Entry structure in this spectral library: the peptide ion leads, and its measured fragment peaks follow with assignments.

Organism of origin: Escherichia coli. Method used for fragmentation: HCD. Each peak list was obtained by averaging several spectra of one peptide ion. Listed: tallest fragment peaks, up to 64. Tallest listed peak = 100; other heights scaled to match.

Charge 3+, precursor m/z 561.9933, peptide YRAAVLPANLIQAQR
84.081=4, 86.097=38 <imm(L/I)>, 87.056=6 <imm(N)>
88.040=8, 101.072=10 <imm(Q)>, 102.055=4
110.071=4, 120.081=17, 128.107=3
129.102=10, 132.080=4, 136.076=8 <imm(Y)>
141.102=15, 143.045=3, 147.113=4
159.092=3, 159.113=13, 169.097=20
170.092=4, 172.072=4, 173.128=100
175.119=27 <y1>, 183.149=15, 187.087=3
187.108=3, 201.123=22, 211.144=12
215.808=14, 274.118=15, 282.180=4 <internal LPA>
283.140=19 <internal PAN>, 288.203=4, 302.113=4
303.177=4 <y2>, 315.167=7, 368.229=6
374.213=7 <y3>, 379.198=3, 397.225=3
401.285=5, 481.313=4, 485.245=3 <y4-NH3>
497.278=7 <y9-NH3++>, 502.272=21 <y4>, 505.790=28 <y9++>
530.333=6, 553.816=4 <y10-NH3++>, 613.368=4
615.357=26 <y5>, 627.320=4, 677.367=5
728.440=12 <y6>, 744.413=6, 758.363=8
808.403=5, 818.388=4, 841.419=4
842.484=22 <b8>, 858.453=29, 913.522=27 <y8>
922.451=15, 924.477=5, 944.456=4
1010.579=6 <y9>
Est. probability: 99%

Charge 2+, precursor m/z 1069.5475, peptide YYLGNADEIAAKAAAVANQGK
6.000=2, 7.000=2, 18.000=1
118.834=17, 118.889=21, 118.900=10
118.946=12, 129.102=14 <y1-H2O>, 136.076=34 <imm(Y)>
147.113=7 <y1>, 175.119=5, 204.135=25 <y2>
299.139=60 <a2>, 303.417=32, 314.183=11 <y3-H2O>
315.167=15 <y3-NH3>, 327.134=77 <b2>, 332.193=28 <y3>
419.226=11, 440.220=13 <b3>, 446.236=47 <y4>
471.221=15, 517.273=100 <y5>, 519.263=7
566.263=10, 594.257=13 <b5-NH3>, 611.283=9 <b5>
616.341=40 <y6>, 637.302=12, 665.295=18 <b6-NH3>
682.320=19 <b6>, 687.380=45 <y7>, 749.359=19
758.415=43 <y8>, 797.349=17 <b7>, 821.433=18 <y17++>
829.454=69 <y9>, 849.940=58 <y18++>, 897.489=6
897.974=14 <y19-NH3++>, 906.484=80 <y19++>, 909.365=19 <b8-NH3>
926.394=17 <b8>, 957.548=50 <y10>, 988.018=16 <y20++>
1022.454=12 <b9-NH3>, 1028.586=54 <y11>, 1039.477=16 <b9>
1052.518=12, 1060.537=24 <p-H2O++>, 1061.035=62 <p-NH3++>
1082.593=11 <y12-NH3>, 1099.621=100 <y12>, 1110.511=13 <b10>
1181.551=13 <b11>, 1212.709=35 <y13>, 1341.748=30 <y14>
1380.674=14 <b13>, 1451.711=14 <b14>, 1456.773=32 <y15>
1522.757=12 <b15>, 1527.810=17 <y16>, 1621.815=12 <b16>
1698.874=12 <y18>
Est. probability: 99%